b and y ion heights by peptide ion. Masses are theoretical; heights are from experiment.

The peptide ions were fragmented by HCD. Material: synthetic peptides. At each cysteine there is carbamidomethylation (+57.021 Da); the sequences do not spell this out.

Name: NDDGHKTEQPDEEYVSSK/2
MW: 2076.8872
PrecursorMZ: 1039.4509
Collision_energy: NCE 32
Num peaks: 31
147.113 12 y1
230.077 7 b2
234.145 27 y2
321.177 100 y3
420.245 41 y4
539.184 52 b5
583.309 30 y5
619.258 8 b11(2+)
667.279 57 b6
712.351 13 y6
748.300 31 b13(2+)
768.327 11 b7
829.832 38 b14(2+)
838.892 22 y14(2+)
841.394 23 y7
867.402 40 y15(2+)
879.366 16 b15(2+)
897.370 28 b8
924.916 33 y16(2+)
956.421 7 y8
1025.428 52 b9
1053.474 74 y9
1181.532 15 y10
1237.508 13 b11
1310.575 14 y11
1366.551 9 b12
1411.622 55 y12
1495.593 14 b13
1539.717 26 y13
1658.656 16 b14
1757.725 12 b15

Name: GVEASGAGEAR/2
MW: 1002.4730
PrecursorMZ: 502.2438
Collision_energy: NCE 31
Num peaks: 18
157.097 55 b2
175.119 7 y1
246.156 17 y2
280.643 1 y6(2+)
286.140 31 b3
324.159 8 y7(2+)
357.177 9 b4
359.678 2 y8(2+)
375.199 4 y3
424.199 2 y9(2+)
432.220 43 y4
444.209 4 b5
503.257 20 y5
560.279 65 y6
647.311 100 y7
718.348 71 y8
829.369 12 b10
847.390 54 y9

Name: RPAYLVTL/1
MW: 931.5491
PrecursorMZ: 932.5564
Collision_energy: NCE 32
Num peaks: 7
254.161 100 b2
325.198 16 b3
488.262 17 b4
601.346 23 b5
700.414 30 b6
776.455 22 y7
801.462 88 b7

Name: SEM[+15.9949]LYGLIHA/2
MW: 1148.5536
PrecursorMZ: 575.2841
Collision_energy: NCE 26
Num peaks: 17
217.082 32 b2
227.114 42 y2
340.198 15 y3
364.117 55 b3
453.282 7 y4
467.247 51 y8(2+)
477.201 21 b4
510.303 73 y5
530.760 2 b9(2+)
531.768 4 y9(2+)
640.265 7 b5
673.367 100 y6
697.286 2 b6
786.451 58 y7
810.370 4 b7
923.454 1 b8
933.486 42 y8

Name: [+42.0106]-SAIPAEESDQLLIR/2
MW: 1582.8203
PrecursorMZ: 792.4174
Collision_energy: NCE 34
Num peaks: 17
175.119 17 y1
201.087 9 b2
288.203 10 y2
314.171 11 b3
401.287 7 y3
411.224 1 b4
514.371 5 y4
635.836 39 y11(2+)
642.430 21 y5
692.378 1 y12(2+)
757.457 6 y6
844.489 17 y7
973.531 17 y8
1102.574 21 y9
1173.611 17 y10
1183.548 1 b11
1270.664 100 y11

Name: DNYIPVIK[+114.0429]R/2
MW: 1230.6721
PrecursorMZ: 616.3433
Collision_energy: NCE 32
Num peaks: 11
175.119 2 y1
230.077 44 b2
363.735 5 y5(2+)
393.140 28 b3
417.257 1 y2
506.225 1 b4
530.341 2 y3
629.409 2 y4
726.462 100 y5
839.546 7 y6
1002.609 2 y7

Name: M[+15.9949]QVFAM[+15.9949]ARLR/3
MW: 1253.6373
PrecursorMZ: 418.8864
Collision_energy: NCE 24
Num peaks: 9
175.119 5 y1
258.174 2 y4(2+)
276.101 18 b2
331.692 9 y5(2+)
367.211 28 y6(2+)
375.170 10 b3
440.745 98 y7(2+)
490.279 100 y8(2+)
554.308 24 y9(2+)

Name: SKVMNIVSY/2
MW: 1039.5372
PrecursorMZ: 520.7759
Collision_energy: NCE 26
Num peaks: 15
182.081 49 y1
216.134 6 b2
269.113 100 y2
315.203 3 b3
337.189 4 b6(2+)
368.182 7 y3
386.723 3 b7(2+)
430.239 8 b8(2+)
446.243 8 b4
481.266 2 y4
560.286 8 b5
595.309 2 y5
673.370 37 b6
772.439 49 b7
859.471 18 b8

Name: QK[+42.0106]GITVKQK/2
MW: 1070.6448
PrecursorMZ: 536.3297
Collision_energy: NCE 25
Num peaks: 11
147.113 42 y1
275.171 17 y2
299.171 45 b2
403.266 21 y3
463.277 17 b8(2+)
472.300 20 y8(2+)
502.335 6 y4
603.382 46 y5
669.393 8 b6
773.488 100 y7
925.547 16 b8

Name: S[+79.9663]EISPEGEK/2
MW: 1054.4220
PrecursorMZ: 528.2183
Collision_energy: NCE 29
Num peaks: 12
147.113 4 y1
280.140 2 y5(2+)
297.048 4 b2
323.656 1 y6(2+)
333.177 7 y3
380.198 5 y7(2+)
410.132 6 b3
462.219 2 y4
559.272 35 y5
646.304 100 y6
759.388 36 y7
888.431 5 y8

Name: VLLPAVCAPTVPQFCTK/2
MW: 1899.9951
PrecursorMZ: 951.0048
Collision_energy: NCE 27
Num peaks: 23
213.160 45 b2
248.160 2 y2
326.244 10 b3
408.191 7 y3
494.334 13 b5
539.273 2 y9(2+)
555.260 8 y4
593.402 12 b6
704.342 2 y12(2+)
753.433 5 b7
780.371 99 y6
788.387 100 y14(2+)
824.470 7 b8
844.929 19 y15(2+)
879.439 5 y7
980.487 4 y8
1077.540 85 y9
1121.639 2 b11
1148.577 31 y10
1308.608 45 y11
1407.676 11 y12
1478.713 5 y13
1575.766 26 y14

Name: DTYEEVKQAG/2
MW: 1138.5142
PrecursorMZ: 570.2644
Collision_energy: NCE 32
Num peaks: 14
147.076 33 y2
217.082 100 b2
275.135 28 y3
380.145 13 b3
403.230 98 y4
462.227 5 y8(2+)
502.298 52 y5
509.188 18 b4
631.341 60 y6
638.230 32 b5
737.299 20 b6
760.384 65 y7
923.447 37 y8
993.452 30 b8